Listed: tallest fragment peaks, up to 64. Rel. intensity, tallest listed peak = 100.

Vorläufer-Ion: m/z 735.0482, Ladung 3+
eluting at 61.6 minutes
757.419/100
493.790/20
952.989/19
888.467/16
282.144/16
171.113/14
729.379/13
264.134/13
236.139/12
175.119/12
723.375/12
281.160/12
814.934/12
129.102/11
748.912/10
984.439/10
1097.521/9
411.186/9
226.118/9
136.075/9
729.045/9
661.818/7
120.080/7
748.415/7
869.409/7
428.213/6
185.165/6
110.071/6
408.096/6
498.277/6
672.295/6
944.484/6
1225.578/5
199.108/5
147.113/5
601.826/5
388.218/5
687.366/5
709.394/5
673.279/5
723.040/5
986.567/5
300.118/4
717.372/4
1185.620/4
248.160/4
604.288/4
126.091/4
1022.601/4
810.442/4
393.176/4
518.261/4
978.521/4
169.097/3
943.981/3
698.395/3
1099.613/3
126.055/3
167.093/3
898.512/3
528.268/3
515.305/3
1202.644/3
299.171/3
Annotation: 175.119 y1, 515.305 y4, 986.567 y9, 493.790 y9 2+, 1202.644 y11, 601.826 y11 2+, 757.419 y14 2+, 814.934 y15 2+, 888.467 y16 2+, 952.989 y17 2+, 299.171 b2, 428.213 b3, 498.277 y4-NH3, 698.395 y6-NH3, 898.512 y8-NH3, 1185.620 y11-NH3, 748.415 y14-H2O 2+, 748.912 y14-NH3 2+, 943.981 y17-H2O 2+, 281.160 b2-H2O, 282.144 b2-NH3, 411.186 b3-NH3, 672.295 b5-H2O, 673.279 b5-NH3, 729.045 parent-H2O 3+, 729.379 parent-NH3 3+, 171.113 internal PT-CO, 199.108 internal PT, 528.268 internal PTITD, 120.080 Imm-F, 944.484 y17-H2O 2+ M+1
Proposed peptide: (ac)-QKEFDPTITDASLSLPSRR
Conf.: 90%
PTMs: acetylation on the N-terminus; Calculated monoisotopic mass: 2202.1281 Da; Mass error: -2.4 ppm; Explained intensity: 63%; Backbone bonds with an ion: 8 of 18; Stretches of unproven order: Q1-K2, P6-I8, T9-D10, A11-L15, P16-R18

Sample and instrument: The sample comes from Homo sapiens. Experimental condition: clinical group: histologically normal; time: adult; material: urinary bladder; extract: SDS-PAGE gel protein fractionation; method: gel fractionation, LTQ Orbitrap Elite; fraction: 11. Digest: trypsin. Fragmentation technique: HCD.